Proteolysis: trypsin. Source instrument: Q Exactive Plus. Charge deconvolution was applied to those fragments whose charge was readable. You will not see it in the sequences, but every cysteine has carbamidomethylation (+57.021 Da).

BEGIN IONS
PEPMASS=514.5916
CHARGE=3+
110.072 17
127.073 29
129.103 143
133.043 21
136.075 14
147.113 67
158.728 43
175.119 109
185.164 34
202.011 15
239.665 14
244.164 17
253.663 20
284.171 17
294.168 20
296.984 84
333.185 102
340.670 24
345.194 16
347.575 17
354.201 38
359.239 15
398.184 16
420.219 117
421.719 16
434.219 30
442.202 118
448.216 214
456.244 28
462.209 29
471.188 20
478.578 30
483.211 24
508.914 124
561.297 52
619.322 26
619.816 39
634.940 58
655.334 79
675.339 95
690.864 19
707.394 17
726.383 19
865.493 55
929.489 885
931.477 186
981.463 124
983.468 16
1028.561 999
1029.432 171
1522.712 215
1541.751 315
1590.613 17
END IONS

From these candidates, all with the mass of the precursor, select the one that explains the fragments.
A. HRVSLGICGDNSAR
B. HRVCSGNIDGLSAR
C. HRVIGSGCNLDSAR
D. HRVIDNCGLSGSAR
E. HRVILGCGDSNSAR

Chosen: C (HRVIGSGCNLDSAR).

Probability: 0.99
Fragment assignments: 110.072 is immonium H, 133.043 is immonium C(cam), 175.119 is y1, 253.663 is b4^2+, 294.168 is b2, 333.185 is y3, 345.194 is b7-18^2+, 354.201 is b7^2+, 434.219 is b8^2+, 448.216 is y4, 508.914 is precursor-17^3+, 561.297 is y5, 675.339 is y6, 707.394 is b7, 981.463 is b9, 1541.751 is precursor